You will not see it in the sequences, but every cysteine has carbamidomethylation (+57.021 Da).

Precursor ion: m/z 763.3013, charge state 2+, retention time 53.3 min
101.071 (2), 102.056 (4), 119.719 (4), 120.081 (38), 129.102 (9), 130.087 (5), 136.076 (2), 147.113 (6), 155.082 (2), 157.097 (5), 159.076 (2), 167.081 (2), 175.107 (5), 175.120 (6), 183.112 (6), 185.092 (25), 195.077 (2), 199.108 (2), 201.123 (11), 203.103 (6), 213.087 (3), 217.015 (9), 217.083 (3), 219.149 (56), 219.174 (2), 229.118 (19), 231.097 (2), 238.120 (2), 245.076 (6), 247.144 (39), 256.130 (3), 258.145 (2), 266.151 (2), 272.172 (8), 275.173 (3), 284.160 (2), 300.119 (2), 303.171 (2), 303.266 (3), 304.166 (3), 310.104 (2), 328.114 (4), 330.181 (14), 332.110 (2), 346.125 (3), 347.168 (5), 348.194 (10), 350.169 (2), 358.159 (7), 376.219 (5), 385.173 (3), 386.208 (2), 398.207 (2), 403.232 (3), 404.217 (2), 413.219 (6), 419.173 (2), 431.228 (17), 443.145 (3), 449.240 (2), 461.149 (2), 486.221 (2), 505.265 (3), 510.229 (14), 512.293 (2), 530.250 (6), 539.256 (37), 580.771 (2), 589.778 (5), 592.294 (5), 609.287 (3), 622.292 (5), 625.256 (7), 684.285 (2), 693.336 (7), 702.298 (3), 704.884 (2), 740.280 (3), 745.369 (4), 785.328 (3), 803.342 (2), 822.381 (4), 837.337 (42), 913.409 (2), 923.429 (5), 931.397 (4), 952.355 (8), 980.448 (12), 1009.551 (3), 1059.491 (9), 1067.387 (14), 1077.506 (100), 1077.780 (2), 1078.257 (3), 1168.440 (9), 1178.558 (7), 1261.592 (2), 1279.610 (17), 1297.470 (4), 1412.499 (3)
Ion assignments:
ion	m/z
y1 +R	175.120
y3 +GD	347.168
y4 +Y	510.229
y5 +D	625.256
y6 +D	740.280
y7 +P	837.337
y7++	419.173
y8 +D	952.355
y9 +D	1067.387
y10 +T	1168.440
y11 +E	1297.470
y12 +D	1412.499
b2 +LD	229.118
b3 +E	358.159
a2	201.123
imm(E)	102.056
imm(Y)	136.076
Possible identities:
1. LDETDDPDDYGDR | 99%
Mods: none | Molecular formula: C61H88N16O30 | Monoisotopic mass: 1524.5852 Da | Bonds covered: 11 of 12 | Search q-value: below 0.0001 | Protein's organism: Homo sapiens

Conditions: Species: Homo sapiens. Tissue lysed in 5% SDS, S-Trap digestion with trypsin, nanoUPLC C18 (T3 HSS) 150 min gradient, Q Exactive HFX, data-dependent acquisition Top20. Proteolysis: trypsin. Fragmentation technique: HCD.